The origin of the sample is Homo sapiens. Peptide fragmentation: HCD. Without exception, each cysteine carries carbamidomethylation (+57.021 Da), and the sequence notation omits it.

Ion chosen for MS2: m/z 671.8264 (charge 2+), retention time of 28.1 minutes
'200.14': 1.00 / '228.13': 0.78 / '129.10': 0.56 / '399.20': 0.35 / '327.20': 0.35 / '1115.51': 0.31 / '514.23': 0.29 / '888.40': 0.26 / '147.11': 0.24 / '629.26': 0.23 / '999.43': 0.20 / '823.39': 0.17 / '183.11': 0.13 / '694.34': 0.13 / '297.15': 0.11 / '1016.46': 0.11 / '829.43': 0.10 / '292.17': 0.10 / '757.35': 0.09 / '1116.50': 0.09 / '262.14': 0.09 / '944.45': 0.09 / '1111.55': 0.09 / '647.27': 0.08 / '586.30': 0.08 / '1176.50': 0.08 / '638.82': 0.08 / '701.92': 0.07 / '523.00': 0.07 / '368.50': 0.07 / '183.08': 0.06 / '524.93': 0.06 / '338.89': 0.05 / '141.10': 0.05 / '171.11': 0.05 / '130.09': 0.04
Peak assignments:
129.10 → y1-H2O
130.09 → y1-NH3
147.11 → y1
200.14 → a2
228.13 → b2
262.14 → y2
327.20 → b3
399.20 → y3
514.23 → y4
586.30 → b5
629.26 → y5
757.35 → y6
829.43 → b7
888.40 → y7
944.45 → b8
999.43 → y8-NH3
1016.46 → y8
1115.51 → y9
ID: NIVQMKDDHDK, probability 0.99
Modified residues: none | Error: +2.6 ppm | Share of listed intensity explained: 77% | Cleavages seen: 9 of 10 | Source protein: Proteasome subunit beta type-2 (PSMB2, P49721) | Taxon: Homo sapiens | Observed mass: 1341.638 Da